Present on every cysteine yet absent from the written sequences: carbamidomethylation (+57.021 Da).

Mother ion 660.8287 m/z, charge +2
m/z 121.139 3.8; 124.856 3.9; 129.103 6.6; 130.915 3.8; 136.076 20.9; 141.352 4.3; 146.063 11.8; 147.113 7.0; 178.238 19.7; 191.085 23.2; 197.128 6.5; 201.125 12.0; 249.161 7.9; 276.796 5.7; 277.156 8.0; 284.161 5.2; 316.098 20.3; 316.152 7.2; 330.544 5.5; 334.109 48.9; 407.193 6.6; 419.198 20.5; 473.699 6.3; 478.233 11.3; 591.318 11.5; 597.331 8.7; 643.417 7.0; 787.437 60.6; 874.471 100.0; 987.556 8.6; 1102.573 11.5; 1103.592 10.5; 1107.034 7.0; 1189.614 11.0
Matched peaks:
874.471,y8
787.437,y7
334.109,b3
191.085,a2
316.098,b3-18
201.125,IS internal
591.318,y5
1102.573,y10
478.233,y4
1189.614,y11
987.556,y9
316.152,SDI internal
147.113,y1
129.103,y1-18
407.193,y3
197.128,PV internal
284.161,SPV internal
Putative peptide: MSDISPVLAEMK
Assignment confidence: 99%
Modifications: none; Matched intensity: 70%; Bond coverage: 9 of 11; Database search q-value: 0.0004; From protein: non-specific serine/threonine protein kinase (LOC113498229, A0A7E5W023); Organism: Trichoplusia ni; Measured neutral mass: 1319.643 Da; Residues the ladder does not order: P6-V7, E10-M11

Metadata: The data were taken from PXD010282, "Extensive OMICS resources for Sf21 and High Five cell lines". Species in the dataset: Spodoptera frugiperda and Trichoplusia ni. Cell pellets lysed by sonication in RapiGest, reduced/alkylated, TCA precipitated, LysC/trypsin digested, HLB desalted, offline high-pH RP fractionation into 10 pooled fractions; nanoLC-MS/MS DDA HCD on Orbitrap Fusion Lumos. The sample: strain: High Five; material: cells; extract: tryptic peptides, high pH reversed-phase prefractionated; method: MaxQuant Andromeda peak list, HCD FTMS. Proteins were proteolysed with trypsin. Multiply charged fragments may be listed at their singly charged m/z, since the data were charge-deconvoluted.